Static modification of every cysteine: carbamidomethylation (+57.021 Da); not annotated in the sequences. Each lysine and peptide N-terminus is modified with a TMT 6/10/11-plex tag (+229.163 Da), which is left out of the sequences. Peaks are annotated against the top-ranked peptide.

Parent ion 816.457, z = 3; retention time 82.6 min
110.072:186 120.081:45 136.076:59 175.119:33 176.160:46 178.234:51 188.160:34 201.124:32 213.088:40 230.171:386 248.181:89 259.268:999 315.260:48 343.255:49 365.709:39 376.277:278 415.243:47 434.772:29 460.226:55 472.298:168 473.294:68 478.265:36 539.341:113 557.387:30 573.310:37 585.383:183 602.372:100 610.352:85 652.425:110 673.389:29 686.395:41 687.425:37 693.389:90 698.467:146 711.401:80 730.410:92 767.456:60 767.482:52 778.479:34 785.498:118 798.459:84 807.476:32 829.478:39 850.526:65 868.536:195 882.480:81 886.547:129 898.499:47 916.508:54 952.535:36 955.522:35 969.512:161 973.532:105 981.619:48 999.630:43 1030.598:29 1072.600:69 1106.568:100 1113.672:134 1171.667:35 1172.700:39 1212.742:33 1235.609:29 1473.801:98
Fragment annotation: 110.07: Imm-H, 136.08: Imm-Y, 201.12: internal-LS, 230.17: intact tag, 315.26: a1, 343.26: b1, 376.28: y1, 472.30: b2, 539.34: y2, 557.39: a3, 585.38: b3, 652.43: y3, 698.47: b4, 767.46: y4, 767.48: b5-H2O, 785.50: b5, 868.54: b6-H2O, 882.48: y5, 886.55: b6, 969.51: y6, 981.62: b7-H2O, 999.63: b7, 1106.57: y7, 1113.67: b8, 1212.74: b9, 1235.61: y8
Match: IEILSTINVEHSDDLYK
Conf.: probable, 90%
Other possibilities: none found
Modified residues: only the fixed ones | Share of listed intensity explained: 50% | Bonds covered: 16 of 16 | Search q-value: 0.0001 | Neutral mass: 2446.349 Da

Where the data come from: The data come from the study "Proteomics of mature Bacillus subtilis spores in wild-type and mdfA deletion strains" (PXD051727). The sample was prepared from Bacillus subtilis PY79. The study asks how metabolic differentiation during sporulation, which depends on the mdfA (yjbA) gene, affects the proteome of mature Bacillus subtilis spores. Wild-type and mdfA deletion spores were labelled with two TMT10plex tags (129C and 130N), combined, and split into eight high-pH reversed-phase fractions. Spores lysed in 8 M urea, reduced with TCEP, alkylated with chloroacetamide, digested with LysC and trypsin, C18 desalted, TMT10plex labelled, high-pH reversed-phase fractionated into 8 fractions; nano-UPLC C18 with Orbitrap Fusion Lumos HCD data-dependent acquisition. Experimental condition: strain: PY79; material: mature spores; extract: high pH reversed-phase peptide fraction; fraction: 4. Protease for the digest: trypsin.